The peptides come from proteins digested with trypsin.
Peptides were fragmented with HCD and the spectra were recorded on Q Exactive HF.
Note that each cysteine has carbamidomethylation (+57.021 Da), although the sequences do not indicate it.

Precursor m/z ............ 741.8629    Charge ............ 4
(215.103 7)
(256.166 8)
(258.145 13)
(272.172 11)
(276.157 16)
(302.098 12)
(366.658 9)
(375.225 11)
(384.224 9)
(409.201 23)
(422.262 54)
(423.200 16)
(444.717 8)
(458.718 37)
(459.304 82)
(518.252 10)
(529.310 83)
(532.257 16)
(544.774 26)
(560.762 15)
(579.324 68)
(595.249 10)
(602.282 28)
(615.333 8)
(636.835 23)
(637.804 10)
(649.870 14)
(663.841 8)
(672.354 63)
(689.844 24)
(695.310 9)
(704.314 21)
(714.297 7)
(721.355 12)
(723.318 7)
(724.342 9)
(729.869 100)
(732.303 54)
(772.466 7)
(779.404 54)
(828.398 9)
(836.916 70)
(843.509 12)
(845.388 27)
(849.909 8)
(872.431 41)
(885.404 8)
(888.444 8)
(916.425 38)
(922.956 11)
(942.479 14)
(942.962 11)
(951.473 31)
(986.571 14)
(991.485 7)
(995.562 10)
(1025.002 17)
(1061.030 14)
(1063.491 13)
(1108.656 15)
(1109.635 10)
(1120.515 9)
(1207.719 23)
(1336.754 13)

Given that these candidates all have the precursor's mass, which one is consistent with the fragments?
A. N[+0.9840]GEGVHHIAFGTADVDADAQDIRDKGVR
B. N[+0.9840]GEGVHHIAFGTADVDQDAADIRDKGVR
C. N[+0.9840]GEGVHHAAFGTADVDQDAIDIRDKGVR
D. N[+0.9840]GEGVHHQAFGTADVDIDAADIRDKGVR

Candidate A: N[+0.9840]GEGVHHIAFGTADVDADAQDIRDKGVR. The number of matched b and y ions is 27 for A, 25 for B, 9 for C and 8 for D.

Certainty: 0.98
Peak annotations:
m/z 459.304: y4
m/z 843.509: y7
m/z 422.262: y7++
m/z 579.324: y10++
m/z 636.835: y11++
m/z 672.354: y12++
m/z 729.869: y13++
m/z 779.404: y14++
m/z 836.916: y15++
m/z 872.431: y16++
m/z 922.956: y17++
m/z 951.473: y18++
m/z 1025.002: y19++
m/z 888.444: y25+++
m/z 302.098: b3
m/z 595.249: b6
m/z 732.303: b7
m/z 366.658: b7++
m/z 845.388: b8
m/z 423.200: b8++
m/z 916.425: b9
m/z 458.718: b9++
m/z 1063.491: b10
m/z 532.257: b10++
m/z 1120.515: b11
m/z 560.762: b11++
m/z 704.314: b14++
m/z 663.841: y12-NH3++
m/z 721.355: y13-NH3++
m/z 828.398: y15-NH3++
m/z 942.962: y18-NH3++
m/z 714.297: b7-H2O
m/z 602.282: b12-H2O++
m/z 637.804: b13-H2O++
m/z 695.310: b14-H2O++
m/z 215.103: internal DV